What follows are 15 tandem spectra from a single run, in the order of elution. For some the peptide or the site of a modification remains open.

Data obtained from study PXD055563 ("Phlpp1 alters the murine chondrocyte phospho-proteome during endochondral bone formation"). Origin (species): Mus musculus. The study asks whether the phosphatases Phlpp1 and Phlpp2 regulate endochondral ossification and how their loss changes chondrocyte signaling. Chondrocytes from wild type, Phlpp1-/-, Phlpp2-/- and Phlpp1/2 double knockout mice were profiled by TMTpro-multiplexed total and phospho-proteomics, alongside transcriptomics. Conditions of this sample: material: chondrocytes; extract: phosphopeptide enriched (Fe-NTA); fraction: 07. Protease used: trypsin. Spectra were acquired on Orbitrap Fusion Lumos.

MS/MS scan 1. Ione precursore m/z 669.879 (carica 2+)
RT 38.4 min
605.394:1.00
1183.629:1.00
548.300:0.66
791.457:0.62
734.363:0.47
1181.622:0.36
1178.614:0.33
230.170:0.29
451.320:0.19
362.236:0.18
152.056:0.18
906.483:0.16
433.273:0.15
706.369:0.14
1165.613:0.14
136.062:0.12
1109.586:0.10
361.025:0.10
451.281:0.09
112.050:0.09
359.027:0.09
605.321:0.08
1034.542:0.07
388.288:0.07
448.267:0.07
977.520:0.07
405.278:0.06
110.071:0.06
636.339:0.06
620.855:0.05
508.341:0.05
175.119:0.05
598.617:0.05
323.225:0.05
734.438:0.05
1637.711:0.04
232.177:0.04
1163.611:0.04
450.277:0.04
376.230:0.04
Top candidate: (+304.21)-GGAEDPGK(+304.21)
Estimated confidence: very low
Close rivals: (+304.21)-GAGEDPGK(+304.21) [very low]; (+304.21)-GGEADPGK(+304.21) [very low]; (+304.21)-GGADEPGK(+304.21) [very low]
The peaks leave doubt about the order of one residue pair.
Assigned peaks, taking the likeliest candidate: b(1) at 362.236; y(1) at 451.320; y(2) at 508.341; y(3) at 605.394; a(5) at 706.369; b(5) at 734.363; y(7) at 977.520

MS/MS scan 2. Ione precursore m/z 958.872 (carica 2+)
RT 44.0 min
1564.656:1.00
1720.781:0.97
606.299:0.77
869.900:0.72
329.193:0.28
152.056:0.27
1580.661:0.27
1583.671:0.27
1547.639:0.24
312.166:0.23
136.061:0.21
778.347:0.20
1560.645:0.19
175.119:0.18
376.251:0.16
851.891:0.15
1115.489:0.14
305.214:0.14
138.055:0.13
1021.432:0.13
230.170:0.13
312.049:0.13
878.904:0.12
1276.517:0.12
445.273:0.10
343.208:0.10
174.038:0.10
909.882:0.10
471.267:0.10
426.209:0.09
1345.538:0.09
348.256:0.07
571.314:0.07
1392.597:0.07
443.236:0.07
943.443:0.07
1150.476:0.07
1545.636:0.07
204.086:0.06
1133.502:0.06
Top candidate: (+304.21)-AS(+79.97)GS(+79.97)ENEGDYNPGR
Estimated confidence: very high
Species: Mus musculus
Assigned peaks: y(1) at 175.119; intact tag at 305.214; y(3)-NH3 at 312.166; y(3) at 329.193; a(1) at 348.256; b(1) at 376.251; y(4)-NH3 at 426.209; y(4) at 443.236; b(2)-H3PO4 at 445.273; y(5) at 606.299; y(7) at 778.347; prec-H3PO4²⁺ at 909.882; y(9) at 1021.432; y(10) at 1150.476; y(12)-H3PO4 at 1276.517

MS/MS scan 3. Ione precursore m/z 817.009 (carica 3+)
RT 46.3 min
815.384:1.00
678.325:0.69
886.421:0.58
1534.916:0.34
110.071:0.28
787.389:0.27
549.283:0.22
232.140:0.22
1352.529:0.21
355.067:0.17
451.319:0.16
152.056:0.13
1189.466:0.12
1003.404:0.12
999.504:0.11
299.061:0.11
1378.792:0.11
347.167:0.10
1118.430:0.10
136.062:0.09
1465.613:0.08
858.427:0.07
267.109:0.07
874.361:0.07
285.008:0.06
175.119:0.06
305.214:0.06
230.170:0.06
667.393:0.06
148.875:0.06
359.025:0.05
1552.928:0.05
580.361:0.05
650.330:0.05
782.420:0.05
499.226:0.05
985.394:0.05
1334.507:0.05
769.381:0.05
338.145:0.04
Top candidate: (+304.21)-EDEHAIYADENTNT(+79.97)DDGR
Estimated confidence: low
Close rivals: (+304.21)-EDEHAIYADENT(+79.97)NTDDGR [low]
Positional isomers that this scan does not fully resolve.
Species: Mus musculus
Assigned peaks, taking the likeliest candidate: Imm-H at 110.071; y(1) at 175.119; y(2) at 232.140; int EH at 267.109; intact tag at 305.214; int EHA at 338.145; y(3) at 347.167; b(2) at 549.283; a(3) at 650.330; b(3) at 678.325; a(4) at 787.389; b(4) at 815.384; a(5) at 858.427; y(8)-H3PO4 at 874.361; b(5) at 886.421; b(6) at 999.504; y(9)-H3PO4 at 1003.404; y(10)-H3PO4 at 1118.430; y(11)-H3PO4 at 1189.466; y(12)-H3PO4 at 1352.529; y(13)-H3PO4 at 1465.613

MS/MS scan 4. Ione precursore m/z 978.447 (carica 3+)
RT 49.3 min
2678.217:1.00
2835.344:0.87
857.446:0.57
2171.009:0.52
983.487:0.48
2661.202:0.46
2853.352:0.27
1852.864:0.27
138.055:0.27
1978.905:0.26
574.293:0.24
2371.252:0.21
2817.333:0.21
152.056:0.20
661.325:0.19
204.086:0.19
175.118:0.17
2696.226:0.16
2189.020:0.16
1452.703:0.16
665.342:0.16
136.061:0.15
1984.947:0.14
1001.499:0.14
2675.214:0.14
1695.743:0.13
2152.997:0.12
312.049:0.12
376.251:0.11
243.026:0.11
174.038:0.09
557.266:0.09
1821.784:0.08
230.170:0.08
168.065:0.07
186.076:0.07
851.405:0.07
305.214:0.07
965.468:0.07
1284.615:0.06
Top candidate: (+304.21)-ASSDGEGTMSRPASVDGS(+79.97)PVSPSTNR
Estimated confidence: high
Species: Mus musculus
Assigned peaks: y(1) at 175.118; intact tag at 305.214; b(1) at 376.251; y(5)-NH3 at 557.266; y(5) at 574.293; y(6) at 661.325; b(4) at 665.342; b(6) at 851.405; y(8) at 857.446; y(10)-H3PO4 at 983.487; y(13)-H3PO4 at 1284.615; y(15)-H3PO4 at 1452.703; b(16) at 1852.864; b(18)-H3PO4 at 1978.905; y(20)-H3PO4 at 1984.947; y(22)-H3PO4 at 2171.009

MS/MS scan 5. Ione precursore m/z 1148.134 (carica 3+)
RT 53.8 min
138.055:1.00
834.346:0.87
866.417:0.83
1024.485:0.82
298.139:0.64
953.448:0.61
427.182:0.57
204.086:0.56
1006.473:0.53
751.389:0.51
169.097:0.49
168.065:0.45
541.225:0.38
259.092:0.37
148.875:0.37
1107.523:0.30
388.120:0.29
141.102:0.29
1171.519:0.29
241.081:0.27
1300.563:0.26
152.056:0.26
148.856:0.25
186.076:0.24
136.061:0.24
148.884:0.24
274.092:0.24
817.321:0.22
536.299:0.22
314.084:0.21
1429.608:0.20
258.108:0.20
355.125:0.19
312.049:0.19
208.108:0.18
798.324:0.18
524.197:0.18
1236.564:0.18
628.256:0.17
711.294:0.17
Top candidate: (+304.21)-GSSSQDSAM(+15.99)EEEEQGGGSSS(+79.97)PALPAEENSTS
Estimated confidence: low
Close rivals: (+304.21)-GSSSQDSAM(+15.99)EEEEQGGGSS(+79.97)SPALPAEENSTS [very low]; (+304.21)-GSSSQDSAM(+15.99)EEEEQGGGS(+79.97)SSPALPAEENSTS [very low]
Positional isomers that this scan does not fully resolve.
Species: Mus musculus
Assigned peaks, taking the likeliest candidate: int PAE at 298.139; int PAEE at 427.182; b(3) at 536.299; int PAEEN at 541.225; int PAEENS at 628.256; b(5) at 751.389; y(8)-NH3 at 817.321; y(8) at 834.346; b(6) at 866.417; b(7) at 953.448; b(8)-H2O at 1006.473; b(8) at 1024.485; b(9)-CH4SO at 1107.523; b(9) at 1171.519; b(10)-CH4SO at 1236.564; b(10) at 1300.563; b(11) at 1429.608

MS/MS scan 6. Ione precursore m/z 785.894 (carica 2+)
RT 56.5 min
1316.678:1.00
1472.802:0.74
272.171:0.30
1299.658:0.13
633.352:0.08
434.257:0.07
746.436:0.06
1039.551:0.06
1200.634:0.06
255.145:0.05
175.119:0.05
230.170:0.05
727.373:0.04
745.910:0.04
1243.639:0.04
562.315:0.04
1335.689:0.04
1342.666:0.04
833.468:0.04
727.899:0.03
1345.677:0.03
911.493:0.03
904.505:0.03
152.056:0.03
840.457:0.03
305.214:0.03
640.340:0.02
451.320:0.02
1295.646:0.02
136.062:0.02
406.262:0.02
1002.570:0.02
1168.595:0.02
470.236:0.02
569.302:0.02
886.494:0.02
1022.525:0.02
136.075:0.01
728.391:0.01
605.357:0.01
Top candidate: (+304.21)-EQAISAVS(+79.97)EPR
Estimated confidence: very high
Species: Mus musculus
Assigned peaks: y(1) at 175.119; y(2)-NH3 at 255.145; y(2) at 272.171; intact tag at 305.214; a(1) at 406.262; b(1) at 434.257; y(4)-H3PO4 at 470.236; b(2) at 562.315; y(5)-H3PO4 at 569.302; a(3) at 605.357; b(3) at 633.352; y(6)-H3PO4 at 640.340; y(7)-H3PO4 at 727.373; b(4) at 746.436; b(5) at 833.468; y(8)-H3PO4 at 840.457; b(6)-H2O at 886.494; b(6) at 904.505; y(9)-H3PO4 at 911.493; y(10)-H3PO4 at 1039.551

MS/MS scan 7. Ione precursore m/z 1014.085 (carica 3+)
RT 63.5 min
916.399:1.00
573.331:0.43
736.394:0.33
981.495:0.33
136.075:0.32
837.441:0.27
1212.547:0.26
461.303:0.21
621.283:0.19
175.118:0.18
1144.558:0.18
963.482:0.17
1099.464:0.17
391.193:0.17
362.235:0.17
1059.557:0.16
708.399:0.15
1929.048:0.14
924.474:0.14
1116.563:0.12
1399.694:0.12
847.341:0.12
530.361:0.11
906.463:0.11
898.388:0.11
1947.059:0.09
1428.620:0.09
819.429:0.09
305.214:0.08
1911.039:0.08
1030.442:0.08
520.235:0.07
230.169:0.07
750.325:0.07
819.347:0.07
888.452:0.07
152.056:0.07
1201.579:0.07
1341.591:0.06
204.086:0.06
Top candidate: (+304.21)-GPNYTSGYGTNSELS(+79.97)NPS(+79.97)ETESER
Estimated confidence: low
Close rivals: (+304.21)-GPNYTSGYGTNS(+79.97)ELSNPS(+79.97)ETESER [very low]; (+304.21)-GPNYTSGYGT(+79.97)NSELSNPS(+79.97)ETESER [very low]
Positional isomers that this scan does not fully resolve.
Species: Mus musculus
Assigned peaks, taking the likeliest candidate: Imm-Y at 136.075; y(1) at 175.118; intact tag at 305.214; b(1) at 362.235; y(3) at 391.193; y(4) at 520.235; b(3) at 573.331; y(5) at 621.283; a(4) at 708.399; b(4) at 736.394; y(6) at 750.325; y(7)-H3PO4 at 819.347; b(5)-H2O at 819.429; b(5) at 837.441; b(6)-H2O at 906.463; y(8)-H3PO4 at 916.399; b(6) at 924.474; b(7)-H2O at 963.482; b(7) at 981.495; y(9)-H3PO4 at 1030.442; a(8) at 1116.563; b(8) at 1144.558; b(9) at 1201.579

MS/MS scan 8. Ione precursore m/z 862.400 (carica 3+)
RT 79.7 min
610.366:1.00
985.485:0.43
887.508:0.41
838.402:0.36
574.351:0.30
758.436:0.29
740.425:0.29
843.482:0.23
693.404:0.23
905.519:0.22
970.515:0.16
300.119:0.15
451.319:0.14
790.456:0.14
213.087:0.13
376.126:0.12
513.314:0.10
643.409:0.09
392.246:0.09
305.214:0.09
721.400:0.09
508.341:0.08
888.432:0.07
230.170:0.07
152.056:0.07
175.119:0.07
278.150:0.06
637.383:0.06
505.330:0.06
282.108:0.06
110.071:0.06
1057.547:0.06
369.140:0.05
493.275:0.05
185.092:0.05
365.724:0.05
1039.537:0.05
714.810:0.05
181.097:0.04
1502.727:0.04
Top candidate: (+304.21)-SLS(+79.97)PSPDSSTAADPPT(+79.97)PPQLR
Estimated confidence: high
Species: Mus musculus
Assigned peaks: y(1) at 175.119; int PS at 185.092; int PD at 213.087; int SPD-H2O at 282.108; int SPD at 300.119; intact tag at 305.214; int PPT(+79.97) at 376.126; b(1) at 392.246; b(2) at 505.330; y(4) at 513.314; b(3)-H3PO4 at 574.351; y(5) at 610.366; y(6)-H3PO4 at 693.404; b(5)-H3PO4 at 758.436; y(7)-H3PO4 at 790.456; b(5)-H2O at 838.402; y(8)-H3PO4 at 887.508; y(7) at 888.432; b(7)-H3PO4 at 970.515; y(8) at 985.485; b(8)-H3PO4 at 1057.547; b(13)-H3PO4 at 1502.727

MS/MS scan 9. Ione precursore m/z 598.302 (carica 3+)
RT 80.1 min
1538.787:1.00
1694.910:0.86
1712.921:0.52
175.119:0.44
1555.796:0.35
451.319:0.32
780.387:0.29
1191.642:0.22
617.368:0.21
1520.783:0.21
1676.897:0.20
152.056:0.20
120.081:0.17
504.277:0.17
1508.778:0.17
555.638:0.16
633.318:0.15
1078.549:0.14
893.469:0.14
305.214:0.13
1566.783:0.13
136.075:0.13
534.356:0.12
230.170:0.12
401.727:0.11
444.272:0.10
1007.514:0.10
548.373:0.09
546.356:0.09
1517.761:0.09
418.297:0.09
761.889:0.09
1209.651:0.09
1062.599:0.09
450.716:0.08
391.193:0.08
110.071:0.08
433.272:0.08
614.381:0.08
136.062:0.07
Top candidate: (+304.21)-RSS(+79.97)ANLFEITDR
Estimated confidence: moderate
Close rivals: (+304.21)-RS(+79.97)SANLFEITDR [very low]
Positional isomers that this scan does not fully resolve.
Assigned peaks, taking the likeliest candidate: Imm-F at 120.081; y(1) at 175.119; intact tag at 305.214; y(3) at 391.193; b(5)-H3PO4²⁺ at 401.727; b(5)²⁺ at 450.716; y(4) at 504.277; b(3)-H3PO4 at 617.368; y(5) at 633.318; y(6) at 780.387; y(7) at 893.469; y(8) at 1007.514; b(7)-H3PO4 at 1062.599; y(9) at 1078.549; b(8)-H3PO4 at 1191.642

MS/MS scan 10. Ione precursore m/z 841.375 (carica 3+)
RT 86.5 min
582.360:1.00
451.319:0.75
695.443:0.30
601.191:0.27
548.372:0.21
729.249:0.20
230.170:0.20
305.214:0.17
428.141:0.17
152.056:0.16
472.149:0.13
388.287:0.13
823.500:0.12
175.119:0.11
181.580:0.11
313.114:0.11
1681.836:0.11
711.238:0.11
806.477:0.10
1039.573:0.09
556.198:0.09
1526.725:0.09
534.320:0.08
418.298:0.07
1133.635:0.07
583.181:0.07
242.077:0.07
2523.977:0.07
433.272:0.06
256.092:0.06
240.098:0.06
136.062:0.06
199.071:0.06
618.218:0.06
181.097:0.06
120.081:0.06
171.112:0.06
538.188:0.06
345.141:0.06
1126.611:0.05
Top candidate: (+42.01)-MDGS(+79.97)GEQLGSGGPTSSEQIMK(+304.21)
Estimated confidence: high
Assigned peaks: int LG at 171.112; intact tag at 305.214; int SEQ at 345.141; y(1) at 451.319; b(5)-H3PO4 at 472.149; y(2) at 582.360; b(6)-H3PO4 at 601.191; y(3) at 695.443; b(7)-H3PO4 at 729.249; y(4)-NH3 at 806.477; y(4) at 823.500; y(6) at 1039.573; y(7) at 1126.611

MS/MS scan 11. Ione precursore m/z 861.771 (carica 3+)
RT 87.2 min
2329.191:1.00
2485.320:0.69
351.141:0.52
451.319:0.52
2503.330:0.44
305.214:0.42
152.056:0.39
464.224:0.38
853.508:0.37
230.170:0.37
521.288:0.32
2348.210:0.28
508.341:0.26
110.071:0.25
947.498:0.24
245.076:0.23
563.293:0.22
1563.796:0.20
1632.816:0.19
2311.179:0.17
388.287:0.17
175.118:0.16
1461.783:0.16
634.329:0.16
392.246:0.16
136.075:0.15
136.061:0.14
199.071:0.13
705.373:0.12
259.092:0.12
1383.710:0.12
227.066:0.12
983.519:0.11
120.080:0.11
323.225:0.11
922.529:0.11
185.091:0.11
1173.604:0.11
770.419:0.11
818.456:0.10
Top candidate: (+304.21)-SEPSLEPESFRS(+79.97)PTFGK(+304.21)
Estimated confidence: very high
Species: Mus musculus
Assigned peaks: Imm-F at 120.080; intact tag at 305.214; b(1) at 392.246; y(1) at 451.319; y(2) at 508.341; b(2) at 521.288; b(4) at 705.373; b(5) at 818.456; y(5) at 853.508; y(6)-H3PO4 at 922.529; b(6) at 947.498; b(8) at 1173.604; b(11) at 1563.796; b(12)-H3PO4 at 1632.816

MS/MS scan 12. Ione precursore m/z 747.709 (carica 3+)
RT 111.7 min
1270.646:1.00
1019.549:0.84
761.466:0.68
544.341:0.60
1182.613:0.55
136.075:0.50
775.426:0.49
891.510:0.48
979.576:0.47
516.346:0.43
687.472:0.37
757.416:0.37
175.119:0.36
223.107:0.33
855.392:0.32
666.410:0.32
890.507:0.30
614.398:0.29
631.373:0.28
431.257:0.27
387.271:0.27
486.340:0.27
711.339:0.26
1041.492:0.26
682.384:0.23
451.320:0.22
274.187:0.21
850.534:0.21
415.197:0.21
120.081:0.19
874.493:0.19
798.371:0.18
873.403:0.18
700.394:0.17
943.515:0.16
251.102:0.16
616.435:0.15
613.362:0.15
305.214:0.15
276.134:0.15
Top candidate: (+304.21)-GS(+79.97)ISSGVSYEEFQVLVR
Estimated confidence: very high
Species: Mus musculus
Assigned peaks: Imm-F at 120.081; Imm-Y at 136.075; y(1) at 175.119; int SY-CO at 223.107; int SY at 251.102; y(2) at 274.187; int FQ at 276.134; intact tag at 305.214; y(3) at 387.271; b(2)-H3PO4 at 431.257; y(4) at 486.340; b(3)-H3PO4 at 544.341; y(5) at 614.398; b(4)-H3PO4 at 631.373; b(4)-H2O at 711.339; y(6) at 761.466; b(6)-H3PO4 at 775.426; b(5)-H2O at 798.371; b(6)-H2O at 855.392; b(6) at 873.403; b(7)-H3PO4 at 874.493; y(7) at 890.507; y(8) at 1019.549; b(8)-H2O at 1041.492; y(9) at 1182.613

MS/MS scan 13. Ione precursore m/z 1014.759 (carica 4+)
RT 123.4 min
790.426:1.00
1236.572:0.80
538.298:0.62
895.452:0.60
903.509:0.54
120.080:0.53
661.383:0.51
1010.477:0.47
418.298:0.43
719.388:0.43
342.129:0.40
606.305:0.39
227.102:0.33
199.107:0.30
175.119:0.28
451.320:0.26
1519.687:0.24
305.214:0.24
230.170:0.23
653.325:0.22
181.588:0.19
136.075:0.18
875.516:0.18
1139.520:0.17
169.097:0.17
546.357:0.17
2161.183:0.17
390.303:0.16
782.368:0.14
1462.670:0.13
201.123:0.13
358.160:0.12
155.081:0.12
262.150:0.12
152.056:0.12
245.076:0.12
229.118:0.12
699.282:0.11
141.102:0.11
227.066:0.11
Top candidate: (+304.21)-IQDEIPALS(+79.97)VSRPQTGLSFLGPEPEDLEDLYSR
Estimated confidence: very low
Close rivals: (+304.21)-IQDEIPALSVS(+79.97)RPQTGLSFLGPEPEDLEDLYSR [very low]; (+304.21)-IQDEIPALSVSRPQTGLS(+79.97)FLGPEPEDLEDLYSR [very low]; (+304.21)-IQDEIPALSVSRPQT(+79.97)GLSFLGPEPEDLEDLYSR [very low]
Positional isomers that this scan does not fully resolve.
Species: Mus musculus
Assigned peaks, taking the likeliest candidate: Imm-F at 120.080; Imm-Y at 136.075; int PA-CO at 141.102; int GP at 155.081; int PA at 169.097; y(1) at 175.119; int PE-CO at 199.107; int LS at 201.123; int DE-H2O at 227.066; int PE at 227.102; int DL at 229.118; int DE at 245.076; y(2) at 262.150; intact tag at 305.214; int PED at 342.129; int DEI at 358.160; a(1) at 390.303; b(1) at 418.298; y(4) at 538.298; b(2) at 546.357; y(5) at 653.325; b(3) at 661.383; int PEDLED at 699.282; y(6) at 782.368; b(4) at 790.426; a(5) at 875.516; y(7) at 895.452; b(5) at 903.509; y(8) at 1010.477; y(9) at 1139.520; y(10) at 1236.572; y(12) at 1462.670; y(13) at 1519.687

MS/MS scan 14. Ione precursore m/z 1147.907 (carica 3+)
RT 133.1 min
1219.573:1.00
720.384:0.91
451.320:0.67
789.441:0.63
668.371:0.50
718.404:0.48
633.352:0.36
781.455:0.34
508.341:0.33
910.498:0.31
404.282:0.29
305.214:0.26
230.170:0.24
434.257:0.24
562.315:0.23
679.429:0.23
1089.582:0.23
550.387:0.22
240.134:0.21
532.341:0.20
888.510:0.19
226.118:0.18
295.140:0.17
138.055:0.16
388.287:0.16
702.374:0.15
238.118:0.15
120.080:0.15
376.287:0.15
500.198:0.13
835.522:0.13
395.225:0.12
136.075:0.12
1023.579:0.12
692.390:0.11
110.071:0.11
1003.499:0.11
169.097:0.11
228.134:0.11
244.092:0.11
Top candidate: (+304.21)-EQASPGETDPQS(+79.97)PAAIVQDLLELC(+57.02)GK(+304.21)
Estimated confidence: high
Species: Mus musculus
Assigned peaks: int PA at 169.097; int PQ at 226.118; int VQ at 228.134; int PAA at 240.134; int QD at 244.092; intact tag at 305.214; b(1) at 434.257; y(1) at 451.320; int PGETD at 500.198; y(2) at 508.341; b(2) at 562.315; b(3) at 633.352; y(3) at 668.371; a(4) at 692.390; b(4)-H2O at 702.374; b(4) at 720.384; y(4) at 781.455; y(5) at 910.498; b(7) at 1003.499; y(6) at 1023.579; b(9) at 1219.573

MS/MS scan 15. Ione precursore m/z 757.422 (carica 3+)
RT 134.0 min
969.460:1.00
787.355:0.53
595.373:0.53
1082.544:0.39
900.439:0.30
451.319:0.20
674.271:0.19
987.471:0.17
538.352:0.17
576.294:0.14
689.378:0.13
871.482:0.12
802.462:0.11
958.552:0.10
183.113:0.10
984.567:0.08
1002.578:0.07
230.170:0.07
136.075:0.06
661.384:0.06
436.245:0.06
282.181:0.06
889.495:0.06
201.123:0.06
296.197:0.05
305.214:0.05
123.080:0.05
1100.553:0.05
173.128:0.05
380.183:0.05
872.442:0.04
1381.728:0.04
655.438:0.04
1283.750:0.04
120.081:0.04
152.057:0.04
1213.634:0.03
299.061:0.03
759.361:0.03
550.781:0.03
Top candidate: (+304.21)-SS(+79.97)DIISLLVSIYGSK(+304.21)
Estimated confidence: high
Close rivals: (+304.21)-S(+79.97)SDIISLLVSIYGSK(+304.21) [very low]
Positional isomers that this scan does not fully resolve.
Species: Mus musculus
Assigned peaks, taking the likeliest candidate: Imm-Y at 136.075; int IS-CO at 173.128; int IS-H2O at 183.113; int IS at 201.123; intact tag at 305.214; y(1) at 451.319; y(2) at 538.352; b(3)-H3PO4 at 576.294; y(3) at 595.373; b(3) at 674.271; b(4)-H3PO4 at 689.378; a(4) at 759.361; b(4) at 787.355; b(5)-H3PO4 at 802.462; a(5) at 872.442; b(6)-H3PO4 at 889.495; b(5) at 900.439; y(6) at 958.552; b(6)-H2O at 969.460; b(6) at 987.471; b(7)-H3PO4 at 1002.578; b(7)-H2O at 1082.544; b(7) at 1100.553; b(8) at 1213.634; b(10)-H2O at 1381.728